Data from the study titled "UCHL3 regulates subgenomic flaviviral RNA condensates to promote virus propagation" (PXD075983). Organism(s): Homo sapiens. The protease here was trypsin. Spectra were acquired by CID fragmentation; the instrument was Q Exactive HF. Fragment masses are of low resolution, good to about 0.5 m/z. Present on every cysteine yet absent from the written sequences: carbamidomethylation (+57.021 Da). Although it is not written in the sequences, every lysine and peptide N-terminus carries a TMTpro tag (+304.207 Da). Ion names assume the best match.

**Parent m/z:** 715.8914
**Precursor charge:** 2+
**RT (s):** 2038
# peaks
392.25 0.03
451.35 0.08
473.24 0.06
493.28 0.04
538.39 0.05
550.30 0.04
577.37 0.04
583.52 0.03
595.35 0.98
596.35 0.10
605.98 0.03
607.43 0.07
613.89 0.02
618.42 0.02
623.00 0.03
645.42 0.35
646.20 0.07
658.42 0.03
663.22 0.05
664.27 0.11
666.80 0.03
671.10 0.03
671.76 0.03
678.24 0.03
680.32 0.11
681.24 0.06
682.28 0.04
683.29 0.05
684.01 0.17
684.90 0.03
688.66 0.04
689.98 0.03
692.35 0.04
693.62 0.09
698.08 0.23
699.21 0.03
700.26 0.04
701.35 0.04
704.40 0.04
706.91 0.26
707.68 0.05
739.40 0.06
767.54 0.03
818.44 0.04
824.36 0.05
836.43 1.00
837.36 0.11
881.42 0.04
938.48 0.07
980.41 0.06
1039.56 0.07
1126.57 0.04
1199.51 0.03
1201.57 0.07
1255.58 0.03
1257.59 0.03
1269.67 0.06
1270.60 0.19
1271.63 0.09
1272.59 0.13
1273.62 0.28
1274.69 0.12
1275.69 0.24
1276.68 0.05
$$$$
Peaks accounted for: 392.25 [b1], 451.35 [y1], 493.28 [b2], 538.39 [y2], 550.30 [b3], 577.37 [y3-H2O], 595.35 [y3], 596.35 [y3 iso1], 607.43 [b4], 664.27 [b5], 692.35 [y4-H2O], 706.91 [parent-H2O 2+], 767.54 [y5], 818.44 [b7-H2O], 824.36 [y6], 836.43 [b7], 837.36 [b7 iso1], 881.42 [y7], 938.48 [y8], 980.41 [b9], 1039.56 [y9]
Call: STGGGGN(deam)GSK - high
Elemental formula: C46[13C]14H101N13[15N]4O22
Monoisotopic mass: 1429.7658 Da
Cleavages seen: 8 of 9
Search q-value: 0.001
Organism: Homo sapiens
Order not fixed by the main ion series: G6-N7